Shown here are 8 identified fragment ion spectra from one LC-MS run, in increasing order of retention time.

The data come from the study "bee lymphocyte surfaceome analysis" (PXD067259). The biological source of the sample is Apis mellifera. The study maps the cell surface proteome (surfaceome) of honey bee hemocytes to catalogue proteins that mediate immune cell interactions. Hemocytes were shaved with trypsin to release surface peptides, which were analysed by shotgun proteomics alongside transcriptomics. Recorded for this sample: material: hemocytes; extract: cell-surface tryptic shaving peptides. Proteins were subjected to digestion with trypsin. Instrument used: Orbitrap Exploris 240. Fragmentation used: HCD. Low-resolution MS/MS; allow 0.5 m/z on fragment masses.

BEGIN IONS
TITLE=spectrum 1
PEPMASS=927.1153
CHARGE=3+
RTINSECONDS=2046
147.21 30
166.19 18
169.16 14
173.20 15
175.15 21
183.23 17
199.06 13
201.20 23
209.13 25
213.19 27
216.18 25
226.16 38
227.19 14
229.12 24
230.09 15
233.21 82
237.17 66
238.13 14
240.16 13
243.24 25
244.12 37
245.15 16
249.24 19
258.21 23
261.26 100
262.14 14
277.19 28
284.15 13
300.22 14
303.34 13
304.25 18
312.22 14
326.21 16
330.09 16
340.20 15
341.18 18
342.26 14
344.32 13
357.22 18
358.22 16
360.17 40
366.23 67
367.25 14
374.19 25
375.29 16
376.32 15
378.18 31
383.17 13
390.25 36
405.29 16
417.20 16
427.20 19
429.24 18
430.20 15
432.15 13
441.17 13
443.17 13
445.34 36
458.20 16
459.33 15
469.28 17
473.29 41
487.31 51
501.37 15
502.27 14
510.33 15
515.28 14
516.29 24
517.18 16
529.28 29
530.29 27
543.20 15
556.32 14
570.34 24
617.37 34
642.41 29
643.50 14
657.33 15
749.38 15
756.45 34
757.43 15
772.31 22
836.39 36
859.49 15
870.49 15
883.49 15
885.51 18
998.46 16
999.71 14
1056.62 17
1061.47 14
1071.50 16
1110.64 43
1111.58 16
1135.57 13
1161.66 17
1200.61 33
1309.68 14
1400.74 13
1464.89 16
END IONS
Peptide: VHEYINNQQSQEFTSNEITAAINK as its M+1 isotope
ID confidence: probable, 90%
Alternative assignments: VHEYINNQQSQEFTSN(deam)EITAAINK (outside chance, 5%)
Deamidation and a 13C precursor both add about 1 Da.
Ions assigned, taking the likeliest candidate: 147.21 y1 | 237.17 b2 | 243.24 y2-H2O | 261.26 y2 | 357.22 y3-NH3 | 366.23 b3 | 367.25 b3 isotope | 374.19 y3 | 445.34 y4 | 487.31 y9++ | 516.29 y5 | 529.28 b4 | 617.37 y6 | 642.41 b5 | 643.50 b5 isotope | 756.45 b6 | 757.43 b6 isotope | 859.49 y8 | 870.49 b7 | 998.46 b8 | 1161.66 y11

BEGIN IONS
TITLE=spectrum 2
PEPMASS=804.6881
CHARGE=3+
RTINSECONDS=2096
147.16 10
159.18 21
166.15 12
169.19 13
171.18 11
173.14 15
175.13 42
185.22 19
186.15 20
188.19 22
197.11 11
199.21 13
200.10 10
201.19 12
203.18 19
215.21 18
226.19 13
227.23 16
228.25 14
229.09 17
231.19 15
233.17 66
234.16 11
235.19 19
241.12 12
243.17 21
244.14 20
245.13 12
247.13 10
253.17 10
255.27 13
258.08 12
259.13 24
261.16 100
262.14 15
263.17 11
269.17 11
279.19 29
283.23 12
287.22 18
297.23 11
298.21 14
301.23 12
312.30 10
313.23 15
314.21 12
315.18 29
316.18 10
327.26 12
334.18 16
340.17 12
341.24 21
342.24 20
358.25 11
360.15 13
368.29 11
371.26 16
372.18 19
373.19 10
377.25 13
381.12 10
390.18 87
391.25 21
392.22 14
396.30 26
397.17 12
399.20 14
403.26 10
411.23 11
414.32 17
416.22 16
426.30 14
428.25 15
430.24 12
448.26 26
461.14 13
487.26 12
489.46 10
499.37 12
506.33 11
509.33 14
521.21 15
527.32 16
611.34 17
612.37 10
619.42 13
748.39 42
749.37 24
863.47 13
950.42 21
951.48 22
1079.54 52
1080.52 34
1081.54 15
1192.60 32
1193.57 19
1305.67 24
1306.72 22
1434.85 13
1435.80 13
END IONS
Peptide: MEEMVATGQELIESDHYASDR as its M+1 isotope
ID confidence: secure, 99%
Ions assigned: 175.13 y1 | 233.17 a2 | 243.17 b2-H2O | 261.16 b2 | 372.18 b3-H2O | 377.25 y3 | 390.18 b3 | 391.25 b3 isotope | 448.26 y4 | 521.21 b4 | 611.34 y5 | 748.39 y6 | 749.37 y6 isotope | 863.47 y7 | 950.42 y8 | 1079.54 y9 | 1080.52 y9 isotope | 1192.60 y10 | 1193.57 y10 isotope | 1305.67 y11 | 1306.72 y11 isotope

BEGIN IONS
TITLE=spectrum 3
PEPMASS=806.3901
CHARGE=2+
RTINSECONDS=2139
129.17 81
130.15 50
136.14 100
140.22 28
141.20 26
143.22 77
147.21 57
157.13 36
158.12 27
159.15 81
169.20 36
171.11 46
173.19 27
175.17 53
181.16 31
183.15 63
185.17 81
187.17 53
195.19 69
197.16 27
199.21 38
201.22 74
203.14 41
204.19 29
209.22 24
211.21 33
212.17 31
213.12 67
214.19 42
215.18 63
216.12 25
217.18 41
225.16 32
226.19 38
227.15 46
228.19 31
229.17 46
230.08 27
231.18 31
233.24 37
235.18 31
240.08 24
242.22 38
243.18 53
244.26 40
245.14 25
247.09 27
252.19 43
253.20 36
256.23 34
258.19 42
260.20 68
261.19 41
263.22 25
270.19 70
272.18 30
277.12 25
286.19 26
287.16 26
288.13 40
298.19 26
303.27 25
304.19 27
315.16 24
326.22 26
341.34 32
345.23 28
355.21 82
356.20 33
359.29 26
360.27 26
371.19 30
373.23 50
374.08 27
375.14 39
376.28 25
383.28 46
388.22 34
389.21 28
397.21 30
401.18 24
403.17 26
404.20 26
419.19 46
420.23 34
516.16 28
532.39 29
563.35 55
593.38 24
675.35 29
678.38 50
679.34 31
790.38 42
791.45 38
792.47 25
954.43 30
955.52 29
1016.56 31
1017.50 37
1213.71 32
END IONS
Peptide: ETGIEQYIDSTDIK
ID confidence: secure, 99%
Ions assigned: 129.17 y1-H2O | 136.14 immonium Y | 147.21 y1 | 203.14 a2 | 213.12 b2-H2O | 231.18 b2 | 242.22 y2-H2O | 260.20 y2 or a3 | 270.19 b3-H2O | 288.13 b3 | 375.14 y3 | 383.28 b4-H2O | 401.18 b4 | 563.35 y5 | 678.38 y6 | 791.45 y7 | 792.47 y7 isotope | 954.43 y8

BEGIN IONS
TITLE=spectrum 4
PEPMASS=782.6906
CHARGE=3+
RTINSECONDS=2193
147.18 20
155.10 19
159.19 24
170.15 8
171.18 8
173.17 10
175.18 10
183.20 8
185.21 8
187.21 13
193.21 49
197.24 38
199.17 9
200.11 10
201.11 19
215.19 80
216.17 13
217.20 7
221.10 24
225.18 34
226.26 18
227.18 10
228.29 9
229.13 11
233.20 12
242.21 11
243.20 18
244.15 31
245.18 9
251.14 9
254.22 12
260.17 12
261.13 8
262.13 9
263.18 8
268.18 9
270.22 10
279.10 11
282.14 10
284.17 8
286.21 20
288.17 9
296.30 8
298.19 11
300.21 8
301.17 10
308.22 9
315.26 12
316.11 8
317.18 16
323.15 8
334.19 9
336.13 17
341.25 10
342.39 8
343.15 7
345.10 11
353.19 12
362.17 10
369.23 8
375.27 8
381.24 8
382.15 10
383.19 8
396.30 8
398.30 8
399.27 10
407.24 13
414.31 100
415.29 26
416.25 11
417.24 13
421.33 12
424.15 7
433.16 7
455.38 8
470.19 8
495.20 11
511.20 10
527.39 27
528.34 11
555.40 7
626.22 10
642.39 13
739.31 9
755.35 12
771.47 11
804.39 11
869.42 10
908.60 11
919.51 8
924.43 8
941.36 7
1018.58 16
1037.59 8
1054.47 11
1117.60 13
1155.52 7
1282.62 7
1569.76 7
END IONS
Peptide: ELGYDQATWEDEHEDIPGLK as its M+1 isotope
ID confidence: secure, 99%
Ions assigned: 147.18 y1 | 215.19 a2 | 225.18 b2-H2O | 242.21 y2-H2O | 243.20 b2 | 260.17 y2 | 282.14 b3-H2O | 300.21 b3 | 317.18 y3 | 396.30 y4-H2O | 414.31 y4 | 415.29 y4 isotope | 527.39 y5 | 528.34 y5 isotope | 642.39 y6 | 771.47 y7 | 908.60 y8 | 1037.59 y9

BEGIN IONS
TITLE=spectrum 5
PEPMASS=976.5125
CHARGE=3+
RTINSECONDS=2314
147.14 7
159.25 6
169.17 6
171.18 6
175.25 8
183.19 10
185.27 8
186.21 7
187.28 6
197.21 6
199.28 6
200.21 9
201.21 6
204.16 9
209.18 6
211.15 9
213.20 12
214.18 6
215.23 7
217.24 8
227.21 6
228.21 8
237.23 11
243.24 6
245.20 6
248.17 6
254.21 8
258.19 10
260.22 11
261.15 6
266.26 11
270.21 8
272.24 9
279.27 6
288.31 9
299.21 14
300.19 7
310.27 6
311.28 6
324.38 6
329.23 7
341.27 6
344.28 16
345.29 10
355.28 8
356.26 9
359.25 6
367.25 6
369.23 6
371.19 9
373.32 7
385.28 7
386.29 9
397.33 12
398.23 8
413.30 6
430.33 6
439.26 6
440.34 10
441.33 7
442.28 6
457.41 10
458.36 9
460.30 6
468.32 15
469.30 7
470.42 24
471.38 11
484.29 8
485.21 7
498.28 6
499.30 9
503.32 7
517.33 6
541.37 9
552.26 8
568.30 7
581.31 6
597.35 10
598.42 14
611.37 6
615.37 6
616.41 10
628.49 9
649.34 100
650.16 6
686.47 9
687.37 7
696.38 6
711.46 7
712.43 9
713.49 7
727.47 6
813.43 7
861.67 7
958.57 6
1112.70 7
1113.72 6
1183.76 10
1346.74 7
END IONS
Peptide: HVSSTTVTTSSEGAVAQVAGAEQVSAPILK as its M+2 isotope
ID confidence: probable, 90%
Ions assigned: 147.14 y1 | 209.18 a2 | 237.23 b2 | 243.24 y2-NH3 | 260.22 y2 | 324.38 b3 | 373.32 y3 | 470.42 y4 | 541.37 y5 | 628.49 y6 | 712.43 b7 | 727.47 y7 | 1112.70 y11 | 1113.72 y11 isotope | 1183.76 y12

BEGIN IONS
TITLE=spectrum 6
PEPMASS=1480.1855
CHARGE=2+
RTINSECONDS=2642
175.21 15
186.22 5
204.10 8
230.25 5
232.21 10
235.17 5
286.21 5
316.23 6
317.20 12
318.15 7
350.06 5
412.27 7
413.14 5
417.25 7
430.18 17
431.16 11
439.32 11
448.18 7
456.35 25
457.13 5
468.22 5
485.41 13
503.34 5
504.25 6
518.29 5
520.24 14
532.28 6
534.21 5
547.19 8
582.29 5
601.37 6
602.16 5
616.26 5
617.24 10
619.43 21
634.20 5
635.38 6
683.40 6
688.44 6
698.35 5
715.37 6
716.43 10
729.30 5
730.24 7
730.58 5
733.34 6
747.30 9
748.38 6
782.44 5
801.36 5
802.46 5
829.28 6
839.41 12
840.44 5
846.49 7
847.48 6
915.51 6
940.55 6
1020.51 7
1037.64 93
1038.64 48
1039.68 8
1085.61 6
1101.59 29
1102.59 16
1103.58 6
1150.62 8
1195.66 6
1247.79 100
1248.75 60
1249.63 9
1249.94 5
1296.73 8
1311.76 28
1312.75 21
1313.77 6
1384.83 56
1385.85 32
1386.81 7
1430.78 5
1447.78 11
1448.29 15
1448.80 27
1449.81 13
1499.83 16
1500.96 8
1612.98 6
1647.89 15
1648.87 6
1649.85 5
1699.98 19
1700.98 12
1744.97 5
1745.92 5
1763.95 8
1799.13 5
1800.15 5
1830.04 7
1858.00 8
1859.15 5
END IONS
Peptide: LSNDMGEVSYVSLDHPIPTGYYPTM(ox)R as its M+1 isotope
ID confidence: probable, 90%
Ions assigned: 175.21 y1 | 412.27 b4-H2O | 430.18 b4 | 503.34 y4-NH3 | 520.24 y4 | 601.37 b6-NH3 | 683.40 y5 | 729.30 b7-H2O | 730.24 b7-NH3 | 747.30 b7 | 782.44 y13++ | 915.51 b9-H2O | 1101.59 y9 | 1102.59 y9 isotope | 1195.66 b11 | 1311.76 y11 | 1312.75 y11 isotope | 1430.78 y12-H2O | 1448.80 y12 | 1449.81 y12 isotope | 1647.89 b15 | 1648.87 b15 isotope | 1744.97 b16 | 1763.95 y15 | 1830.04 a17 | 1858.00 b17 | 1859.15 b17 isotope

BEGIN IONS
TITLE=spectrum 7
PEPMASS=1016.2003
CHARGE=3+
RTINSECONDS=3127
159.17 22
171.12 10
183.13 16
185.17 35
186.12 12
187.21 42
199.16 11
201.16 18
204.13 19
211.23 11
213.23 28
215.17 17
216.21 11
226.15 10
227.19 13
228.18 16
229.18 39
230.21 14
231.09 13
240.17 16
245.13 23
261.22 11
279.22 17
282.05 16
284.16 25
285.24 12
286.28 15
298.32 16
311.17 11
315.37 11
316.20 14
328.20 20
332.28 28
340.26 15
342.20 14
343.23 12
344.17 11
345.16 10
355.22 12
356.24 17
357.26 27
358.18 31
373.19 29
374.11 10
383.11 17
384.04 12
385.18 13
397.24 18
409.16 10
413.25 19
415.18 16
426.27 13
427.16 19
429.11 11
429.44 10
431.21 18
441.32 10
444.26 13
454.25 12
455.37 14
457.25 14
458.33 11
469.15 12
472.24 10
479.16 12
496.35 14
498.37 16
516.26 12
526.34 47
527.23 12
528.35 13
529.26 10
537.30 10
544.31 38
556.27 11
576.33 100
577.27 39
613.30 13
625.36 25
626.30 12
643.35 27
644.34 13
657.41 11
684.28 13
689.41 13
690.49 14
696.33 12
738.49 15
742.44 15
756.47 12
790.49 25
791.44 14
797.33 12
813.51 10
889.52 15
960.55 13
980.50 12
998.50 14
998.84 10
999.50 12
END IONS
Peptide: SVVEEVVANAVINELSATEMAVTLPFQGK as its M+1 isotope
ID confidence: secure, 98%
Ions assigned: 159.17 a2 | 187.21 b2 | 204.13 y2 | 286.28 b3 | 332.28 y3 | 397.24 b4-H2O | 415.18 b4 | 526.34 b5-H2O | 527.23 b5-H2O isotope | 544.31 b5 | 576.33 y5 | 577.27 y5 isotope | 625.36 b6-H2O | 626.30 b6-H2O isotope | 643.35 b6 | 644.34 b6 isotope | 689.41 y6 | 742.44 b7 | 790.49 y7 | 791.44 y7 isotope | 813.51 b8 | 889.52 y8 | 960.55 y9 | 980.50 b10-H2O | 998.50 b10

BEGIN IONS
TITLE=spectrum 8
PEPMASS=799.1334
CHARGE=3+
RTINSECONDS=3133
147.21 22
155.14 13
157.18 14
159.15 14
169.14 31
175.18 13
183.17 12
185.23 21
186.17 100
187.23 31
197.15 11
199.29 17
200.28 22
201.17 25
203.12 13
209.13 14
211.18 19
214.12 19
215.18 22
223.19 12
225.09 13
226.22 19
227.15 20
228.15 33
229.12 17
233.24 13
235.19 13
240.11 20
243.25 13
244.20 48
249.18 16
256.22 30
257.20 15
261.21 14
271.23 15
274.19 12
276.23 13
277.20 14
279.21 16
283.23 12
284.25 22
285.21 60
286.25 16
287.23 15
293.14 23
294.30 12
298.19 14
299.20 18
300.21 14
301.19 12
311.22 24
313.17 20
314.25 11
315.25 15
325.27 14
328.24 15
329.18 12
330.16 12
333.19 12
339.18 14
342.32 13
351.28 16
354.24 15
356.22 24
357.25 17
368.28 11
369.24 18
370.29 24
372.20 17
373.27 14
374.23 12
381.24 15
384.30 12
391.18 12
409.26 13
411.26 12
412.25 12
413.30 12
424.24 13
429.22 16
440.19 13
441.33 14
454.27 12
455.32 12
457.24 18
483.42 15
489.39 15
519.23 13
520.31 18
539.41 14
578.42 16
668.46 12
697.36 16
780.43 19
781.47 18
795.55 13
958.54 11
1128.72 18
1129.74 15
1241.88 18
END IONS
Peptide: ANVALTTIGGLAALGLYLYFKPK as its M+1 isotope
ID confidence: secure, 99%
Ions assigned: 147.21 y1 | 169.14 b2-NH3 | 186.17 b2 | 226.22 y2-H2O | 227.15 y2-NH3 | 244.20 y2 | 285.21 b3 | 339.18 b4-NH3 | 356.22 b4 | 795.55 y6 | 958.54 y7 | 1128.72 y9 | 1129.74 y9 isotope | 1241.88 y10